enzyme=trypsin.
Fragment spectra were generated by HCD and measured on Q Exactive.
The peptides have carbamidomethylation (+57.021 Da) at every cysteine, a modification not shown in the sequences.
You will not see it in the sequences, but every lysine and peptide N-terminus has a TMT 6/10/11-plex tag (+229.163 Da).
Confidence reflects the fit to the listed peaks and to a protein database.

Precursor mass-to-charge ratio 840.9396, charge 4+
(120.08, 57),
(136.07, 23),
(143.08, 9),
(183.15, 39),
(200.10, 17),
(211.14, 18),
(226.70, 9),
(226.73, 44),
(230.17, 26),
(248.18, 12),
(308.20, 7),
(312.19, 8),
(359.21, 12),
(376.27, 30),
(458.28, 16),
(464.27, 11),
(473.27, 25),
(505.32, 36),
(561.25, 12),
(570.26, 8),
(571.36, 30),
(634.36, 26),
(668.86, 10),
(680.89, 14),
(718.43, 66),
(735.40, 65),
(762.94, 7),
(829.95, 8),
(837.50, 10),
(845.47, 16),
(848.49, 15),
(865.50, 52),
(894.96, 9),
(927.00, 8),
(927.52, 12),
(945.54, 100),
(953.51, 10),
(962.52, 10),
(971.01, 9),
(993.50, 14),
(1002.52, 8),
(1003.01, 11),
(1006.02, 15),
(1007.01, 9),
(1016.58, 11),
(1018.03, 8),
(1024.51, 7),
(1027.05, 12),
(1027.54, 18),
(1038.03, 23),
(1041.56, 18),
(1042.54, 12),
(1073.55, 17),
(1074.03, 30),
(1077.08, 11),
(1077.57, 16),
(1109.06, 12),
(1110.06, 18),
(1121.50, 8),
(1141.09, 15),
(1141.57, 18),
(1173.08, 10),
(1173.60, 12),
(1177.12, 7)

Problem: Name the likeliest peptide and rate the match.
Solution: EVLFFPAM[Oxidation]RPPQEESAAAQAPLTEEK
Match confidence: 99%
Close rivals: -

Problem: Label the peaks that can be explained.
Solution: 120.08 is imm. F | 143.08 is int AA | 183.15 is int PL-CO | 200.10 is int AQ | 211.14 is int PL | 230.17 is intact tag | 312.19 is int PLT | 359.21 is b1 | 376.27 is y1 | 458.28 is b2 | 464.27 is y6-H2O²⁺ | 473.27 is y6²⁺ | 505.32 is y2 | 571.36 is b3 | 634.36 is y3 | 668.86 is b9²⁺ | 718.43 is b4 | 735.40 is y4 | 829.95 is b12²⁺ | 837.50 is a5 | 848.49 is y5 | 865.50 is b5 | 927.52 is y6-H2O | 945.54 is y6 | 993.50 is b15-H2O²⁺ | 1002.52 is b15²⁺ | 1003.01 is b15²⁺ isotope | 1016.58 is y7 | 1038.03 is b16²⁺ | 1073.55 is b17²⁺ | 1074.03 is b17²⁺ isotope | 1109.06 is b18²⁺ | 1173.08 is b19²⁺ | 1173.60 is b19²⁺ isotope

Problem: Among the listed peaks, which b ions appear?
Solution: b1, b2, b3, b4, b5, b9, b12, b15, b16, b17, b18 and b19.

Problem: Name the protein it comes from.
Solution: Lysine--tRNA ligase, cytoplasmic (At3g11710, Q9ZPI1), residues 600 to 625; the same sequence is also encoded elsewhere (other genes: 1).

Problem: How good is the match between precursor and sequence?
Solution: Compared with the calculated m/z (840.9442), the error amounts to -5.5 ppm.

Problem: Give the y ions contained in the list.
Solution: y1, y2, y3, y4, y5, y6 and y7.